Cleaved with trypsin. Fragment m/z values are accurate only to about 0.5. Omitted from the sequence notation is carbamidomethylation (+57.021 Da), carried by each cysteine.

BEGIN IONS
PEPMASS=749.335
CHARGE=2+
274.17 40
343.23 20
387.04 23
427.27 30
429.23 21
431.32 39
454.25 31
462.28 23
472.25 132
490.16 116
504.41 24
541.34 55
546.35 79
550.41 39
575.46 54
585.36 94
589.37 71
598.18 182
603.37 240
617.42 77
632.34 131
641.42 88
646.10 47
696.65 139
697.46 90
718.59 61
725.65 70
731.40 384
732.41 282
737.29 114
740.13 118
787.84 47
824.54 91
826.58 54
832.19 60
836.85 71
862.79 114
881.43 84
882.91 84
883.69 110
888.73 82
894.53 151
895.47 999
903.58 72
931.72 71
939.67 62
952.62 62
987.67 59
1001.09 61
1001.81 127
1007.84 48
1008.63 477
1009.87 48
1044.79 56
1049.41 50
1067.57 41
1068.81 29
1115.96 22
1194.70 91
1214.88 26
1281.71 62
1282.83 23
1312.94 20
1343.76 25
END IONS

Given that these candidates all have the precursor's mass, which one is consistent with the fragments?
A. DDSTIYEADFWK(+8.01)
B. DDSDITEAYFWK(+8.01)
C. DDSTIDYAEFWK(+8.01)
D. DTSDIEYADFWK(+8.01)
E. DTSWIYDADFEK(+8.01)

E fits best.

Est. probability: 99%
Interpreted peaks: y3 (431.32) | a4 (462.28) | b4-18 (472.25) | b4 (490.16) | y4 (546.35) | a5 (575.46) | b5-18 (585.36) | y9^2+ (598.18) | b5 (603.37) | y5 (617.42) | y10-18^2+ (632.34) | y10^2+ (641.42) | y6 (732.41) | b7 (881.43) | y7 (895.47) | b8 (952.62) | y8 (1008.63) | b9-18 (1049.41) | b9 (1067.57) | y9 (1194.70) | y10 (1281.71) | y10 isotope (1282.83) | b11 (1343.76)